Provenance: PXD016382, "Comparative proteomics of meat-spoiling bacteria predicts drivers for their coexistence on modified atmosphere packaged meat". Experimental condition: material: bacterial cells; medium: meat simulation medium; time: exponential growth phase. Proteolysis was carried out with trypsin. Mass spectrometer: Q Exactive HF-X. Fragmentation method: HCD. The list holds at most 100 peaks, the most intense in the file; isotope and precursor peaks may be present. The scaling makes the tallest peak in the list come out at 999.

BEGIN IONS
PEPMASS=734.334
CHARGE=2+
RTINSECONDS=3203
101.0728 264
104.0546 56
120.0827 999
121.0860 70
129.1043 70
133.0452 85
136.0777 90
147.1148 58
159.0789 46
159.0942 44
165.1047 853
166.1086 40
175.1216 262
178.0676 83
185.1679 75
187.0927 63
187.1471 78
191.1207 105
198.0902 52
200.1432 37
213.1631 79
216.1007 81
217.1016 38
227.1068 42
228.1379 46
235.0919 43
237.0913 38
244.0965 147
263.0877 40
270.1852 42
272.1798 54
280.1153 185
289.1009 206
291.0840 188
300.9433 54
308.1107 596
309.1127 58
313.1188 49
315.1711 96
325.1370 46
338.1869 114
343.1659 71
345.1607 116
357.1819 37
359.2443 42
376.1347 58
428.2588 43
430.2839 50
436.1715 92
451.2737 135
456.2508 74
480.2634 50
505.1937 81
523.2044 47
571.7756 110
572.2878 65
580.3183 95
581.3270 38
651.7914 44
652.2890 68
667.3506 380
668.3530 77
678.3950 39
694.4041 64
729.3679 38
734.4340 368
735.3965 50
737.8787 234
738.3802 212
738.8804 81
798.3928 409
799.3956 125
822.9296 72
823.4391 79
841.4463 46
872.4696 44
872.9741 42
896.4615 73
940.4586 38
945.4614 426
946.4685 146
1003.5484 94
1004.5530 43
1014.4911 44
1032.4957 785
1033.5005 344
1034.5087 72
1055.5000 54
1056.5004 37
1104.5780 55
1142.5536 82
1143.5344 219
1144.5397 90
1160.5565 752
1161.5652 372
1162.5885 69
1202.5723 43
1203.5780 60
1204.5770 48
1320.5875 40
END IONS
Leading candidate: FC(cam)QSFMSELYR, confident
Explained intensity: 62%
Cleavages seen: 10 of 10
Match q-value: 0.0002
From protein: Glutamate dehydrogenase (gdhA, A0A1D2LUZ6)
Protein positions: 149-159
Organism: Brochothrix thermosphacta
Observed mass: 1466.653 Da
Order not fixed by the main ion series: none
Assigned peaks:
101.07	Imm-Q
104.05	Imm-M
120.08	Imm-F
121.09	Imm-F isotope
133.05	Imm-C(cam)
136.08	Imm-Y
175.12	y1
198.09	QS-H2O internal
216.10	QS internal
280.12	a2
289.10	C(cam)Q internal
308.11	b2
309.11	b2 isotope
338.19	y2
376.13	C(cam)QS internal
436.17	b3
451.27	y3
505.19	b4-H2O
523.20	b4
571.78	y9-H2O^2+
580.32	y4
581.33	y4 isotope
651.79	y10-H2O^2+
652.29	y10-NH3^2+
667.35	y5
668.35	y5 isotope
798.39	y6
799.40	y6 isotope
945.46	y7
946.47	y7 isotope
1014.49	y8-H2O
1032.50	y8
1033.50	y8 isotope
1034.51	y8 2nd isotope
1142.55	y9-H2O
1143.53	y9-NH3
1144.54	y9-NH3 isotope
1160.56	y9
1161.57	y9 isotope
1320.59	y10